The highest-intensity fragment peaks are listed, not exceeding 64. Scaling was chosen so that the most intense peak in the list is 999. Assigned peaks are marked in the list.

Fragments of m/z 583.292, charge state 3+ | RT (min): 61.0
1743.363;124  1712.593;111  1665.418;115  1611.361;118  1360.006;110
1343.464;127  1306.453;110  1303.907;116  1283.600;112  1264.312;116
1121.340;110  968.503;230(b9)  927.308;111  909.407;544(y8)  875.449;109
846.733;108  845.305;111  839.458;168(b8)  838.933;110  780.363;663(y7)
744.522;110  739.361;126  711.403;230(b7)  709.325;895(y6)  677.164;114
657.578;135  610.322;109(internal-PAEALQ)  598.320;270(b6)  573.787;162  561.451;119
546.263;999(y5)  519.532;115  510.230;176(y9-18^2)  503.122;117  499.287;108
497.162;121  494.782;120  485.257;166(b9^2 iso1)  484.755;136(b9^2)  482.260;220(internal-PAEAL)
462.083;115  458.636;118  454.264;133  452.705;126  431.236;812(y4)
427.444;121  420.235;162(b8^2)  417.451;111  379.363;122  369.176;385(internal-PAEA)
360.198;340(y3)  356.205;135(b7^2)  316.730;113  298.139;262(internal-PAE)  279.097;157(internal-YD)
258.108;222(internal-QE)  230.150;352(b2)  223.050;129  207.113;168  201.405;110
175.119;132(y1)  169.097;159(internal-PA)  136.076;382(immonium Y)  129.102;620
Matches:
  TKPAEALQEAYDAGQR (prob. 0.99)
Modified residues: none
Molecular formula: C74H118N22O27
Bonds covered: 10 of 15
Species: Chlamydomonas reinhardtii
Measured neutral mass: 1746.854 Da
Order taken from the database: T1-K2, P3-A6, G14-Q15

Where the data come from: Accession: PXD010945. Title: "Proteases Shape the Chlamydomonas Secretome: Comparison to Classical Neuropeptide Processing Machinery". The sample was prepared from Chlamydomonas reinhardtii. Experimental condition: material: soluble secretome of mating gametes; extract: SDS-PAGE gel slice, tryptic digest. Protein digestion was performed with trypsin. MS instrument: Orbitrap Fusion.